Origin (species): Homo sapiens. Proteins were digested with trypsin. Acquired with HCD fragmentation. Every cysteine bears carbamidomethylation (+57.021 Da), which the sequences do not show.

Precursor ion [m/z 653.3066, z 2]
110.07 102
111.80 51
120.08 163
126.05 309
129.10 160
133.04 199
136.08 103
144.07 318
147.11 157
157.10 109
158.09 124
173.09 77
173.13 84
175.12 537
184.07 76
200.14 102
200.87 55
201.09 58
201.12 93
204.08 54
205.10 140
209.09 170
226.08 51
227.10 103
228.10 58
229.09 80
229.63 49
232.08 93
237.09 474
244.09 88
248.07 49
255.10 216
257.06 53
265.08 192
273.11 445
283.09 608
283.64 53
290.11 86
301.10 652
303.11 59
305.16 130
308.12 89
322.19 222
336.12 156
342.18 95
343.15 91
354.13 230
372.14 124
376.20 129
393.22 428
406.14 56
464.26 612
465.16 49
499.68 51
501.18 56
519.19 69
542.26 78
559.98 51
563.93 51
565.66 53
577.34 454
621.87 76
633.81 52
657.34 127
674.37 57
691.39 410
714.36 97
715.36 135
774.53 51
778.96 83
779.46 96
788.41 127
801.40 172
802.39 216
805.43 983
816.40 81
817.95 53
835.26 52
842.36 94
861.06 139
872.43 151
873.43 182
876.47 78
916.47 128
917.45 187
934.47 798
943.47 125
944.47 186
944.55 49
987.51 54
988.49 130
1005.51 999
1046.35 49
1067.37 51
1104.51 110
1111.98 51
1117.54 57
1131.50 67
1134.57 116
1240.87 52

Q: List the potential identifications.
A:
1) (ac)-EEAENNLAAFR - very high, 99%

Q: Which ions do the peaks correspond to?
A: y9 (1005.51), y7 (805.43), y8 (934.47), b2 (301.10), y4 (464.26), b2-H2O (283.09), y1 (175.12), y5 (577.34), a2 (273.11), y3 (393.22), y6 (691.39), a1 (144.07), b3-H2O (354.13), y2 (322.19), y8-NH3 (917.45), imm. F (120.08), y2-NH3 (305.16), y9-NH3 (988.49), y3-NH3 (376.20), y8-H2O (916.47), y7-NH3 (788.41), b3 (372.14), y1-NH3 (158.09), NNL internal (342.18), b7 (842.36), EN internal (244.09), NN internal (229.09), EA-CO internal (173.09), b10 (1131.50), EA internal (201.09), y6-NH3 (674.37), b4 (501.18), EN-H2O internal (226.08)

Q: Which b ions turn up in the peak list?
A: b2, b3, b4, b7 and b10.

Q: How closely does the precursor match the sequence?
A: The calculated m/z equals 653.3071; accordingly, the error equals -0.8 ppm.

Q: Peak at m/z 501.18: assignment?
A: The signal at m/z 501.18 corresponds to b4, namely the first 4 residues (EEAE), charge 1+.